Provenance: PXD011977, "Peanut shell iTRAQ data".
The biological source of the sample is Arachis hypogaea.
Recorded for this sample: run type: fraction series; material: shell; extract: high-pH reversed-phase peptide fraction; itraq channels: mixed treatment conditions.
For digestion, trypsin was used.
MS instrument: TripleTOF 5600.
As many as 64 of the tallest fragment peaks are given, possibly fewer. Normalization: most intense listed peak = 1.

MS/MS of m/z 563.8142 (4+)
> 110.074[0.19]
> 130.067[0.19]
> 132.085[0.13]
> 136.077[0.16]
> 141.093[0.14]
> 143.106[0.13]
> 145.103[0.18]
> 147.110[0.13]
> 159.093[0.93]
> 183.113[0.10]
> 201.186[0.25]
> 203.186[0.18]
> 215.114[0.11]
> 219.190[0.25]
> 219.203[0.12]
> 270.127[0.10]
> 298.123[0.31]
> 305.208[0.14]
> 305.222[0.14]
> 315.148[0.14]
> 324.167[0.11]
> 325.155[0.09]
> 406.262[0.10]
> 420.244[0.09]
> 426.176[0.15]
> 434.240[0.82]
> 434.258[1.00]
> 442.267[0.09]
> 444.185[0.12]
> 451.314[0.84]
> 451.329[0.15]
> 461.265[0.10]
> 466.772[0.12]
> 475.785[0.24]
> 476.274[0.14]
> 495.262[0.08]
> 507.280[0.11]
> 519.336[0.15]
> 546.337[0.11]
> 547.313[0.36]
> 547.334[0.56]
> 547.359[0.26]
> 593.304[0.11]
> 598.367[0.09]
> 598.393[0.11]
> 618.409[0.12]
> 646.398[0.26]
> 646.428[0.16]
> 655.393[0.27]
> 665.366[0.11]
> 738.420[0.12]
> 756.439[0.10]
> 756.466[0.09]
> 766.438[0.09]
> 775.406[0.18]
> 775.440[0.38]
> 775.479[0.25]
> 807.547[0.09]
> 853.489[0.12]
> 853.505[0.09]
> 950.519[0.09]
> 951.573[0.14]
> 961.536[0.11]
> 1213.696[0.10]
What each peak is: y1 451.31, y2 598.39, y4 756.47, y5 853.51, y6 2+ 475.79, b1 434.26, b2 547.33, b3 646.40, b4 775.44, b5 961.54, y6-H2O 2+ 466.77, a1 406.26, a2 519.34, a3 618.41, internal EWQ-H2O 426.18, internal EWQ 444.19, Imm-W 159.09
Proposed sequence: (itraq8)-ELVEWQVNPPTGFK(itraq8)
ID confidence: 99%
Close rivals: none
Mods: an iTRAQ 8-plex tag on the N-terminus and an iTRAQ 8-plex tag on K14; Chemical formula: C91[13C]14H162N24[15N]2O28; Precursor error: -8.2 ppm; Protein's organism: Arachis hypogaea; Residues whose order the peaks leave open: Q6-N8, T11-G12